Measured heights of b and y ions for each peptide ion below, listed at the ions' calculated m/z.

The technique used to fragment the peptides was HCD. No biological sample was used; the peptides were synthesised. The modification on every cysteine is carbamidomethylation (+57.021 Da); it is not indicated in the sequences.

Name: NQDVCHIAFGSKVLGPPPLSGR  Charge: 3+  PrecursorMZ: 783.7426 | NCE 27
175.119 6 y(1)
243.109 25 b(2)
313.685 5 y(6)++
358.136 22 b(3)
362.211 34 y(7)++
457.204 10 b(4)
529.309 5 y(5)
560.846 5 y(11)++
604.362 3 y(12)++
615.272 3 b(11)++
617.235 3 b(5)
626.362 13 y(6)
632.872 3 y(13)++
679.320 12 b(12)++
706.406 5 y(14)++
723.415 75 y(7)
728.854 54 b(13)++
741.925 11 y(15)++
754.294 7 b(6)
780.436 100 y(8)
785.396 39 b(14)++
798.467 8 y(16)++
813.906 20 b(15)++
866.996 7 y(17)++
867.378 8 b(7)
893.520 58 y(9)
938.415 14 b(8)
947.012 22 y(18)++
992.589 20 y(10)
996.546 15 y(19)++
1054.059 26 y(20)++
1085.483 7 b(9)
1142.505 5 b(10)
1229.537 10 b(11)
1357.632 4 b(12)
1626.806 4 b(15)

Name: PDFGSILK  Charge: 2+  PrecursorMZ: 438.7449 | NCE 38
147.113 100 y(1)
213.087 77 b(2)
260.197 73 y(2)
360.155 13 b(3)
373.281 14 y(3)
417.177 14 b(4)
460.313 7 y(4)
504.209 28 b(5)
517.334 22 y(5)
664.403 32 y(6)
779.430 42 y(7)

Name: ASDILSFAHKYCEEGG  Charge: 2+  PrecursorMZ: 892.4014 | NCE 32
133.061 6 y(2)
159.076 5 b(2)
262.103 1 y(3)
274.103 100 b(3)
387.187 56 b(4)
391.146 3 y(4)
490.201 9 y(8)++
500.271 15 b(5)
525.719 1 y(9)++
551.177 7 y(5)
587.304 6 b(6)
599.253 4 y(10)++
642.769 8 y(11)++
697.332 1 b(12)++
699.311 11 y(12)++
714.240 3 y(6)
734.372 12 b(7)
755.853 7 y(13)++
761.853 5 b(13)++
805.409 3 b(8)
813.367 5 y(14)++
826.375 9 b(14)++
842.335 35 y(7)
854.885 4 b(15)++
856.883 4 y(15)++
942.468 7 b(9)
979.394 40 y(8)
1050.431 29 y(9)
1070.563 11 b(10)
1197.499 18 y(10)
1233.626 6 b(11)
1284.531 52 y(11)
1393.657 4 b(12)
1397.615 21 y(12)

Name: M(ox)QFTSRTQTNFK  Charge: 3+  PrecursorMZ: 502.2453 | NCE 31
147.113 19 y(1)
276.101 13 b(2)
294.181 13 y(2)
384.179 2 b(6)++
408.224 5 y(3)
423.170 4 b(3)
447.743 3 y(7)++
491.259 25 y(8)++
509.272 7 y(4)
541.783 82 y(9)++
549.256 2 b(9)++
615.317 100 y(10)++
637.330 4 y(5)
679.347 18 y(11)++
738.378 4 y(6)
1082.559 1 y(9)
1211.547 1 b(10)

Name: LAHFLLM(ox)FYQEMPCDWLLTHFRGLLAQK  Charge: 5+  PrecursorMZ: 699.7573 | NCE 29
147.113 10 y(1)
185.128 6 b(2)
322.187 5 b(3)
421.733 13 b(7)++
466.286 3 y(12)+++
469.256 8 b(4)
495.267 12 b(8)++
528.312 5 y(13)+++
535.317 9 y(9)++
576.799 5 b(9)++
582.340 18 b(5)
585.841 15 y(10)++
640.828 4 b(10)++
642.383 31 y(11)++
652.349 100 y(16)+++
695.424 26 b(6)
696.029 11 y(17)+++
698.925 21 y(12)++
705.350 5 b(11)++
739.043 6 y(18)+++
781.729 18 y(19)+++
791.964 16 y(13)++
842.459 24 b(7)
849.478 17 y(14)++
929.493 11 y(15)++
978.020 57 y(16)++
989.528 16 b(8)
1043.540 7 y(17)++
1108.061 5 y(18)++

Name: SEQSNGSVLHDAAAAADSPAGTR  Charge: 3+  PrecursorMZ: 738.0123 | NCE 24
175.119 3 y(1)
217.082 38 b(2)
251.143 5 y(5)++
294.659 4 y(6)++
333.188 4 y(3)
345.140 26 b(3)
387.691 2 y(8)++
404.225 3 y(4)
423.209 9 y(9)++
432.173 9 b(4)
458.728 6 y(10)++
501.278 46 y(5)
546.215 3 b(5)
577.757 3 b(11)++
588.310 50 y(6)
613.276 10 b(12)++
648.794 32 b(13)++
655.808 16 y(14)++
684.313 44 b(14)++
703.337 94 y(7)
712.350 9 y(15)++
719.831 36 b(15)++
755.350 17 b(16)++
761.884 6 y(16)++
774.374 100 y(8)
805.400 10 y(17)++
812.864 9 b(17)++
833.911 28 y(18)++
845.411 77 y(9)
856.380 9 b(18)++
890.932 30 y(19)++
902.421 4 b(9)
916.448 35 y(10)
934.448 94 y(20)++
987.485 16 y(11)
998.478 40 y(21)++
1058.522 7 y(12)
1173.549 4 y(13)
1225.544 6 b(12)
1296.582 10 b(13)
1367.619 5 b(14)

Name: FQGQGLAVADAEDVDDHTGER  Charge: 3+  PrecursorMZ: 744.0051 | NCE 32
175.119 24 y(1)
276.134 100 b(2)
300.148 15 y(5)++
333.156 31 b(3)
361.183 20 y(3)
461.214 8 b(4)
462.231 35 y(4)
464.710 9 y(8)++
522.223 16 y(9)++
599.290 71 y(5)
622.263 24 y(11)++
679.776 30 y(12)++
702.357 11 b(7)
714.317 46 y(6)
715.295 82 y(13)++
764.829 34 y(14)++
800.348 31 y(15)++
829.344 52 y(7)
885.400 22 y(17)++
928.412 44 y(8)
977.940 23 y(19)++
1043.439 57 y(9)
1172.481 43 y(10)
1243.519 48 y(11)
1358.546 52 y(12)
1429.583 70 y(13)
1528.651 19 y(14)

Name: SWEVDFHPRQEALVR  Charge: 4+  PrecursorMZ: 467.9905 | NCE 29
175.119 6 y(1)
274.119 22 b(2)
274.187 1 y(2)
294.179 1 y(5)++
369.212 7 y(9)+++
387.271 1 y(3)
403.161 2 b(3)
418.235 17 y(10)+++
436.259 3 y(7)++
456.577 9 y(11)+++
458.309 2 y(4)
484.785 100 y(8)++
489.600 14 y(12)+++
532.615 15 y(13)+++
553.315 27 y(9)++
587.351 4 y(5)
594.641 3 y(14)+++
626.849 21 y(10)++
684.363 56 y(11)++
715.410 2 y(6)
733.897 13 y(12)++
798.418 5 y(13)++

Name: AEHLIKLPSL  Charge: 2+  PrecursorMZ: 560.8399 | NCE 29
110.071 12 H immonium
132.102 5 y(1)
201.087 4 b(2)
219.134 5 y(2)
316.187 61 y(3)
338.146 43 b(3)
403.250 2 b(7)++
429.271 12 y(4)
451.230 30 b(4)
451.777 12 b(8)++
460.800 100 y(8)++
495.293 10 b(9)++
525.321 8 y(9)++
557.366 19 y(5)
564.314 19 b(5)
670.450 32 y(6)
692.409 6 b(6)
783.534 19 y(7)
805.493 27 b(7)
902.546 1 b(8)
920.593 5 y(8)

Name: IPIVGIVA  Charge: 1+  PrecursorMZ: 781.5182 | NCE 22
189.123 1 y(2)
211.144 4 b(2)
324.228 6 b(3)
359.229 1 y(4)
423.297 23 b(4)
458.297 16 y(5)
480.318 35 b(5)
571.381 1 y(6)
593.402 100 b(6)
668.434 7 y(7)
692.471 89 b(7)

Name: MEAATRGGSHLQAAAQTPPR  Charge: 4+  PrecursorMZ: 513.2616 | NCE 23
175.119 3 y(1)
185.116 11 y(3)++
235.640 3 y(4)++
261.090 24 b(2)
272.172 4 y(2)
299.669 4 y(5)++
330.660 1 b(6)++
332.127 2 b(3)
369.224 55 y(3)
413.868 8 b(12)+++
426.230 3 y(12)+++
437.547 9 b(13)+++
461.226 17 b(14)+++
470.272 39 y(4)
484.905 10 b(15)+++
499.727 6 b(10)++
527.591 14 b(16)+++
549.961 3 y(16)+++
556.269 6 b(11)++
561.274 12 b(17)+++
573.640 7 y(17)+++
597.319 100 y(18)+++
598.331 19 y(5)
620.299 5 b(12)++
625.976 1 b(19)+++
640.333 91 y(19)+++
655.817 14 b(13)++
669.368 10 y(6)
691.336 31 b(14)++
726.854 39 b(15)++
740.405 6 y(7)
790.884 32 b(16)++
811.442 8 y(8)
841.407 3 b(17)++

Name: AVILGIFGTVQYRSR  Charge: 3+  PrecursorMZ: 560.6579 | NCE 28
171.113 15 b(2)
175.119 2 y(1)
262.151 1 y(2)
284.197 20 b(3)
397.281 3 b(4)
454.302 1 b(5)
483.759 7 y(8)++
557.294 21 y(9)++
567.386 1 b(6)
613.836 9 y(10)++
642.346 100 y(11)++
698.888 65 y(12)++
755.430 51 y(13)++
804.965 1 y(14)++

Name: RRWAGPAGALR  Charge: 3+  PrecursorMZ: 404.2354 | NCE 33
157.108 12 b(2)++
175.119 100 y(1)
288.203 5 y(2)
292.679 19 y(6)++
314.177 4 b(5)++
359.240 6 y(3)
398.222 4 b(7)++
416.262 47 y(4)
426.733 29 b(8)++
462.252 44 b(9)++
487.299 60 y(5)
518.794 13 b(10)++
527.799 13 y(10)++
584.352 22 y(6)
641.373 17 y(7)
712.410 7 y(8)
898.489 7 y(9)
923.496 4 b(9)